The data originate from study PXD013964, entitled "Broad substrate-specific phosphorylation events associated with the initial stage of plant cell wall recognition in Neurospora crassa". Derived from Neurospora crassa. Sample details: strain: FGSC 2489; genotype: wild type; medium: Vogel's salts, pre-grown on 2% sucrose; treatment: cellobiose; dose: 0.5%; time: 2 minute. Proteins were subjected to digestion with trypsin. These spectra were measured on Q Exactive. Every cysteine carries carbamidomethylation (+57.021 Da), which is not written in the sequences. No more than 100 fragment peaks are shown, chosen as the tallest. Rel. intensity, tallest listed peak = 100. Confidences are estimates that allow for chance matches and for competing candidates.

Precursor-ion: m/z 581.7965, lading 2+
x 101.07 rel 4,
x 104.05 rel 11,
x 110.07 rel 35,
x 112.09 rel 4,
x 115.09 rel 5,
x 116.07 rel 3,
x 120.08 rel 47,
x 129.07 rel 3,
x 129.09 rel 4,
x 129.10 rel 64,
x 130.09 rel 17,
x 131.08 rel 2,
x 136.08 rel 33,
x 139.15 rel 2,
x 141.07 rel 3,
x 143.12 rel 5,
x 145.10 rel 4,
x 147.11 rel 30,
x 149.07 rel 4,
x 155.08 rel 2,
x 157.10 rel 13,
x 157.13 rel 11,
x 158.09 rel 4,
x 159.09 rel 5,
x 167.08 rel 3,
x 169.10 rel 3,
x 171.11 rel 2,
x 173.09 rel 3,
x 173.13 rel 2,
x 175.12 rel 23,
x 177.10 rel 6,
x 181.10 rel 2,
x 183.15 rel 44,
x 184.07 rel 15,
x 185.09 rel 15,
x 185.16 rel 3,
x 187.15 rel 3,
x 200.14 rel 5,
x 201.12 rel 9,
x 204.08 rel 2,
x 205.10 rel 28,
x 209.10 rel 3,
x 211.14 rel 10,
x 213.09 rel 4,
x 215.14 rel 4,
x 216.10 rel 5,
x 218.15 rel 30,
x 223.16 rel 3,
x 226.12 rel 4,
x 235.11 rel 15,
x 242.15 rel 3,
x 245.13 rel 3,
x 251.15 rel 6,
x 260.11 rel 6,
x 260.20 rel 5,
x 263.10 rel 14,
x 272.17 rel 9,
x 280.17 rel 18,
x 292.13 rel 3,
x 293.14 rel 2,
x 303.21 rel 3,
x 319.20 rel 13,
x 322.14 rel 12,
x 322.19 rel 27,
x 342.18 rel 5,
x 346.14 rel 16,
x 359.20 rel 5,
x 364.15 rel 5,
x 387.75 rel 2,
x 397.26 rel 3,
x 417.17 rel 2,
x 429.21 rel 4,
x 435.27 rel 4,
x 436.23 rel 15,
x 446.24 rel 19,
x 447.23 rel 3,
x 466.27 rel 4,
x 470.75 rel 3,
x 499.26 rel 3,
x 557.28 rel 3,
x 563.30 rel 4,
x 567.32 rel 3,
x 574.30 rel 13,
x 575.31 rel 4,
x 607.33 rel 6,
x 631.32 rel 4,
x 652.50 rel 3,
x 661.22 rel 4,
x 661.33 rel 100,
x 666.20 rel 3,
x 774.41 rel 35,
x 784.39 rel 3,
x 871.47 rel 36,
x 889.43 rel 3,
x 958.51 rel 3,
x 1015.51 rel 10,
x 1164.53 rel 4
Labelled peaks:
101.07  Imm-Q
112.09  Imm-R-NH3
120.08  Imm-F
158.09  y1-NH3+
175.12  y1+
177.10  a2+
205.10  b2+
245.13  y2-NH3+
292.13  b3+
342.18  y3-NH3+
359.20  y3+
429.21  y4-NH3+
436.23  y8++
446.24  y4+
470.75  y9-H2O++
499.26  y10-H2O++
557.28  y5-NH3+
574.30  y5+
661.33  y6+
774.41  y7+
871.47  y8+
958.51  y9+
1015.51  y10+
Likeliest peptide: FGSPISQSPSR [0.99]
Modifications: none; Molecular formula: C50H79N15O17; Monoisotopic mass: 1161.5778 Da; Precursor mass error: +0.5 ppm; Share of listed intensity explained: 37%; Cleavages seen: 9 of 10; Taxon: Neurospora crassa